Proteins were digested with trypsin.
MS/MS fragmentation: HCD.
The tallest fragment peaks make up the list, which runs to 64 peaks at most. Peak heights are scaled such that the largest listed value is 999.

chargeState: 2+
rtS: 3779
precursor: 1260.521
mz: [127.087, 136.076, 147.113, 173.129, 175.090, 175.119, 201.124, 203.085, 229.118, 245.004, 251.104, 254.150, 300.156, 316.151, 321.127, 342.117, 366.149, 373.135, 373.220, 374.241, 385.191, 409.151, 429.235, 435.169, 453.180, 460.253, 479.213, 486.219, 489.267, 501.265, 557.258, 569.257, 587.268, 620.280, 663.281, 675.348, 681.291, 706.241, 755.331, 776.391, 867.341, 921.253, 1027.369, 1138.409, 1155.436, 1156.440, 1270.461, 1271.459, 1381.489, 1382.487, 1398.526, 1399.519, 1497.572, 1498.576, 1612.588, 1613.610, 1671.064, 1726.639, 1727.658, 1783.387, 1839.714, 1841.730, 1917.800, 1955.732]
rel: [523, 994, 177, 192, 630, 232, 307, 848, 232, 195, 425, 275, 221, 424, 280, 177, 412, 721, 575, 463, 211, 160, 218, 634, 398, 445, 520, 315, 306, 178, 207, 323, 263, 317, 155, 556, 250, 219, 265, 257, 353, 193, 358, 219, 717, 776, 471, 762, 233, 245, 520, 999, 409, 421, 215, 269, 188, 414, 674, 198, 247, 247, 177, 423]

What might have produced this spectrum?
- AMYSIDINDVQDQC(+57.02)SC(+57.02)C(+57.02)SPTR, near certain

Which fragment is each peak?
- 136.076: imm. Y
- 173.129: int. SI-CO
- 175.090: a2
- 175.119: y1
- 201.124: int. SI
- 203.085: b2
- 229.118: int. ID
- 251.104: int. YS
- 316.151: int. SID
- 366.149: b3
- 373.220: y3
- 429.235: int. SIDI
- 435.169: b4-H2O
- 453.180: b4
- 460.253: y4
- 479.213: int. YSID
- 620.280: y5
- 663.281: b6-H2O
- 681.291: b6
- 867.341: y7
- 1027.369: y8
- 1138.409: y9-NH3
- 1155.436: y9
- 1156.440: y9 isotope
- 1270.461: y10
- 1381.489: y11-NH3
- 1382.487: y11-NH3 isotope
- 1398.526: y11
- 1497.572: y12
- 1498.576: y12 isotope
- 1612.588: y13
- 1726.639: y14
- 1839.714: y15

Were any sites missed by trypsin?
It has none.

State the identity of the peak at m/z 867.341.
The ion y7 gives the peak at m/z 867.341; it corresponds to the last 7 residues (SCCSPTR), charge 1+.

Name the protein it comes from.
von Willebrand factor (VWF, P04275), residues 2758 to 2778.